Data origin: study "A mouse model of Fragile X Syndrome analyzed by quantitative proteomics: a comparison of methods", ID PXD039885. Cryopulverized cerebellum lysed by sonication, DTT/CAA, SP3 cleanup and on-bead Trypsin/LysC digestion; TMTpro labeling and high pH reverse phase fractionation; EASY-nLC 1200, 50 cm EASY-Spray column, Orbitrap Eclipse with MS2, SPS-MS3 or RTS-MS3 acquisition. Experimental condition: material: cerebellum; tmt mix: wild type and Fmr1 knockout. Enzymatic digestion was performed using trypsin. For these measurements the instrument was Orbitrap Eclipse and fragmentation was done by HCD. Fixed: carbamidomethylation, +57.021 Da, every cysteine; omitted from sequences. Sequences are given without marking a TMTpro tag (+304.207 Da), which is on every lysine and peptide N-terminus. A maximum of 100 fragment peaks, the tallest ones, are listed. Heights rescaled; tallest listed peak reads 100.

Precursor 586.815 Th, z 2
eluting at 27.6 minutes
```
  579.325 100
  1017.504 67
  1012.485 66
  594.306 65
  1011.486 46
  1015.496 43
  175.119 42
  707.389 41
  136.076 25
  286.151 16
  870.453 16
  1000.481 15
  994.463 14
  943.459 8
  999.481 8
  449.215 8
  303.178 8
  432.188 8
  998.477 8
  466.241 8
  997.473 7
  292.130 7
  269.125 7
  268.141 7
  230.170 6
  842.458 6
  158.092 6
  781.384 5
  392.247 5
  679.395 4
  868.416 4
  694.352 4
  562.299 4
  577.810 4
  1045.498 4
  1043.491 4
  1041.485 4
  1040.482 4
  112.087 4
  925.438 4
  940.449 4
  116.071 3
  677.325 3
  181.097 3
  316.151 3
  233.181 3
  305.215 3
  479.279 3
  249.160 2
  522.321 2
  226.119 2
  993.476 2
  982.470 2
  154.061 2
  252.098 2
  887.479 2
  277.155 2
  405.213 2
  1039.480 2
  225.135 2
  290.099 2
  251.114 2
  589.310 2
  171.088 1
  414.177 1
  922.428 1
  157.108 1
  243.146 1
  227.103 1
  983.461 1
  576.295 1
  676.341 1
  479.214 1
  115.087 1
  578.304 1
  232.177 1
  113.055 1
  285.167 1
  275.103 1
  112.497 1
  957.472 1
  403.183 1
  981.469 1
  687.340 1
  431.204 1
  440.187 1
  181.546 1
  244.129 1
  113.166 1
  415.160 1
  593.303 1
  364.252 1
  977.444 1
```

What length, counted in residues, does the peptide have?
7 amino acid residues.

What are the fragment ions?
y4 579.325, b3 594.306, y1 175.119, b4 707.389, imm Y 136.076, y2-NH3 286.151, b5 870.453, y3-NH3 449.215, y2 303.178, y3 466.241, internal YQ 292.130, a5 842.458, y1-NH3 158.092, y6 781.384, b1 392.247, a4 679.395, y5 694.352, y4-NH3 562.299, precursor-H2O²⁺ 577.810, imm R-NH3 112.087, y5-NH3 677.325, internal SDL 316.151, cleaved tag 305.215, b2 479.279, internal LY-CO 249.160, internal LY 277.155, internal LYQ 405.213, y1-H2O 157.108, b3-H2O 576.295, y5-H2O 676.341, internal SDLY 479.214, precursor-NH3²⁺ 578.304, y2-H2O 285.167, a1 364.252

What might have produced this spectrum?
SSDLYQR
Match confidence: 99%

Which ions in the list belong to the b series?
b1, b2, b3, b4 and b5.

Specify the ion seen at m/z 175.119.
The identity of the m/z 175.119 peak is y1: the last residue (R), charge 1+.

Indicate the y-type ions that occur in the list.
y1, y2, y3, y4, y5 and y6.

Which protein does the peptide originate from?
Syntaxin-binding protein 5-like (Stxbp5l, Q5DQR4), residues 683 to 689.